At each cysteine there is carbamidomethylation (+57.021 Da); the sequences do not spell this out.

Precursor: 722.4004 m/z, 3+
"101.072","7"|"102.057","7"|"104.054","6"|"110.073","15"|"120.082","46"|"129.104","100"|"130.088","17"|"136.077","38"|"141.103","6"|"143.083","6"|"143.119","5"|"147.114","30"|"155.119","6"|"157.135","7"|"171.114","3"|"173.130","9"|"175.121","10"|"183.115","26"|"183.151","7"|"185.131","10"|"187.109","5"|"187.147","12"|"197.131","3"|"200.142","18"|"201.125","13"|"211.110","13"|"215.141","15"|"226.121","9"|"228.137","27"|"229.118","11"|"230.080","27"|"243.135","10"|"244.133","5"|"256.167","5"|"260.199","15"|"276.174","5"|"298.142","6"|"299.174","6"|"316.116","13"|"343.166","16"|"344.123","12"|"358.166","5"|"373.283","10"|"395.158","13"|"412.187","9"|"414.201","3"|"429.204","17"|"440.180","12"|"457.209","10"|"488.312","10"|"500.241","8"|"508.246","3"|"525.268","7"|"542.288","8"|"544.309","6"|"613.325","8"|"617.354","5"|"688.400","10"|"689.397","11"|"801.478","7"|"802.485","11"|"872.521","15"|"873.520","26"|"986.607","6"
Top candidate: not identified

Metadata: Species sampled: Borreliella burgdorferi. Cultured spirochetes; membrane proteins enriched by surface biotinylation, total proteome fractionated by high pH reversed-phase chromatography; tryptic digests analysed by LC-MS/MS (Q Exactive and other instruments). Experimental condition: strain: B31; time: stationary phase; method: Q Exactive.